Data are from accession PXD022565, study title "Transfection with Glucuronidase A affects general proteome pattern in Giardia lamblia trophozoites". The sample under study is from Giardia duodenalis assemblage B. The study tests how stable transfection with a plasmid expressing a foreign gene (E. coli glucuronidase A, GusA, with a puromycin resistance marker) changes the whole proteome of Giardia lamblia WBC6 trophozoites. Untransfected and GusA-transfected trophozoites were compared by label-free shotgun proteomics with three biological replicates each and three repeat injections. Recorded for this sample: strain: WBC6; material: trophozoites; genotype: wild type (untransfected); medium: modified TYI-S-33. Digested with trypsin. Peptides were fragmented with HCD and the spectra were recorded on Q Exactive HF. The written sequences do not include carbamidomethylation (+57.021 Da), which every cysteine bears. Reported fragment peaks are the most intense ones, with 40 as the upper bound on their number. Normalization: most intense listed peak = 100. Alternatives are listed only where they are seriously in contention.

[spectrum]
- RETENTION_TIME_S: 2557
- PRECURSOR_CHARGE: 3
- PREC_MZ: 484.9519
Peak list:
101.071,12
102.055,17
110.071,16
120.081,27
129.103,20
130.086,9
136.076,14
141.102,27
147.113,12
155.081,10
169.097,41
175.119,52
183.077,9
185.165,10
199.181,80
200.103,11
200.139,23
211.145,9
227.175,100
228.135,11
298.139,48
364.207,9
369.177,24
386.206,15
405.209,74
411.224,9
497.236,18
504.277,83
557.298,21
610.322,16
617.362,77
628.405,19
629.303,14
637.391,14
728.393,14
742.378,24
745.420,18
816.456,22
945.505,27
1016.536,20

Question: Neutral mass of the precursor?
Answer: Evaluating 3 × (m/z − 1.00728) gives 1451.834 Da.

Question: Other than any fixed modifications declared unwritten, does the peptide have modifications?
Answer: No.

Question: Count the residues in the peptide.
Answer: Residues: 13.

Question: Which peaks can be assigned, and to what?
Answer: 175.119 y1 +R | 405.209 y3 +TE | 504.277 y4 +V | 617.362 y5 +L | 745.420 y6 +Q | 816.456 y7 +A | 945.505 y8 +E | 1016.536 y9 +A | 557.298 y10++ +P | 227.175 b2 +IL | 637.391 b6 | 728.393 y6-NH3 | 364.207 y6-H2O++ | 199.181 a2 | 141.102 internal PA-CO | 169.097 internal PA | 200.103 internal AQ | 211.145 internal IP | 298.139 internal PAE | 369.177 internal PAEA | 411.224 internal IPAE | 497.236 internal PAEAQ | 610.322 internal PAEAQL | 101.071 Imm-Q | 102.055 Imm-E

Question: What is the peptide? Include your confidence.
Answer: ILIPAEAQLVTER
Chance of being right: 0.99